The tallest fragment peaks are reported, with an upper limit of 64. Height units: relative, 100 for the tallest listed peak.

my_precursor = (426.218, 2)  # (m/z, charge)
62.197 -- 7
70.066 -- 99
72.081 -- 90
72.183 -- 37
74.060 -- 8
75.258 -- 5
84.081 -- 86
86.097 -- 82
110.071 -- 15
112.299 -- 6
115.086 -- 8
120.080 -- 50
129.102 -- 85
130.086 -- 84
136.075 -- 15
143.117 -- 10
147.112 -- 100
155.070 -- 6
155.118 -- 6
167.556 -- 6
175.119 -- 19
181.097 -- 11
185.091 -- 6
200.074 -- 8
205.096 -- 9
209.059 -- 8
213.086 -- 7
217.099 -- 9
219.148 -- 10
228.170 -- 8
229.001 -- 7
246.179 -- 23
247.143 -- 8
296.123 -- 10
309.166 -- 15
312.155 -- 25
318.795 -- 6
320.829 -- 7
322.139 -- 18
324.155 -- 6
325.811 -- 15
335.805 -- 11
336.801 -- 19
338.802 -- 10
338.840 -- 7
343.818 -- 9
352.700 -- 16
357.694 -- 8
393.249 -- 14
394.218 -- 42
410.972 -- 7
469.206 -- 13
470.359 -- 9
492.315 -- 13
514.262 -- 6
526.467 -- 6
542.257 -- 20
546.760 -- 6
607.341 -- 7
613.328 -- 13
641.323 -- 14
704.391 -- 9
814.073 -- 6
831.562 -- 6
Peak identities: 147.112 (y(1) +K); 246.179 (y(2) +V); 393.249 (y(3) +F); 492.315 (y(4) +V); 607.341 (y(5) +D); 704.391 (y(6) +P); 352.700 (y(6)++); 129.102 (y(1)-H2O); 130.086 (y(1)-NH3); 228.170 (y(2)-H2O); 181.097 (b(2)-CH4SO); 296.123 (b(3)-CH4SO); 542.257 (b(5)-CH4SO); 641.323 (b(6)-CH4SO); 217.099 (a(2)); 394.218 (precursor-CH4SO++); 312.155 (PDV internal); 70.066 (imm. P); 72.081 (imm. V); 84.081 (imm. K-NH3); 120.080 (imm. F)
Candidate: M(ox)PDVFVK
Match confidence: 0.99
Elemental formula: C39H62N8O11S | Calculated monoisotopic mass: 850.4259 Da | Protein: Aconitate hydratase A (acnA, A0A0K2G845) | Protein's organism: Nitrospira moscoviensis | Observed mass: 850.421 Da

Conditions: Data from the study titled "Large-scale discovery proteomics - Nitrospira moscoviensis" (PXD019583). The sample was prepared from Nitrospira moscoviensis. Sample details: run type: fraction series; strain: M-1; genome: NZ_CP011801.1; material: cells; medium: NOB mineral salts medium with nitrite; setting: membrane bioreactor, steady state; extract: soluble protein fraction, high pH reversed-phase fractionated; fraction: high pH fraction 4. The peptides result from digestion with trypsin. Mass spectrometer: Q Exactive.